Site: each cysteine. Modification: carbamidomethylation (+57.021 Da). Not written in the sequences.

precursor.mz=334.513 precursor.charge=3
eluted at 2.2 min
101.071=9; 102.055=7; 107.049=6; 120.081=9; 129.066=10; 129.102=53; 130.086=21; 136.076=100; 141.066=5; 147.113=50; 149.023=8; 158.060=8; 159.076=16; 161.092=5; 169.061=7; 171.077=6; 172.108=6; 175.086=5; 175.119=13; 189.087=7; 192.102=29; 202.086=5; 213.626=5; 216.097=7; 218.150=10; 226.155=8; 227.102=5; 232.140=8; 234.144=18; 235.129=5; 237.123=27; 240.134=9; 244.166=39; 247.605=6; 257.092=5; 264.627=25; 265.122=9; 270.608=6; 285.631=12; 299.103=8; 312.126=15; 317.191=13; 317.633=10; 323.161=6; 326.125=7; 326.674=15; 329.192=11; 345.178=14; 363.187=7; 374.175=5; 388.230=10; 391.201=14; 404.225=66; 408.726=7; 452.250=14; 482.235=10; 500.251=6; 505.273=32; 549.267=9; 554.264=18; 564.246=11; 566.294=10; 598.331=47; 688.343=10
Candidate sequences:
#1 GQKPEVESK 90%
Modifications: none | Theoretical neutral mass: 1000.5189 Da | Bonds covered: 4 of 8 | Observed mass: 1000.517 Da | Order not shown by the fragments: G1-Q2, K3-V6
Assignments: imm(Q) 101.071, imm(E) 102.055, y1-18 129.102, y1-17 130.086, y1 147.113, b2-17 169.061, y2 234.144, y3-18 345.178, y3 363.187, y7^2 408.726

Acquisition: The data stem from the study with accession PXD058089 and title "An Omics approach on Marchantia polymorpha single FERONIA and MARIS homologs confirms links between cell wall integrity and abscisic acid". The sample under study is from Marchantia polymorpha. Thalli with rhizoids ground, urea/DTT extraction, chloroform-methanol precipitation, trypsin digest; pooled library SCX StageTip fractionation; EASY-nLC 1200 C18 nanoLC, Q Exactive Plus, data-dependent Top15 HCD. Experimental condition: run type: fraction series; material: thallus with rhizoids; pooled conditions: Tak-1, Tak-2, Mpfer-1, Mpmri-1; extract: strong cation exchange fractionation; fraction: SCX fraction 5. The peptides come from proteins digested with trypsin. Note that the data were acquired on Q Exactive Plus with HCD fragmentation.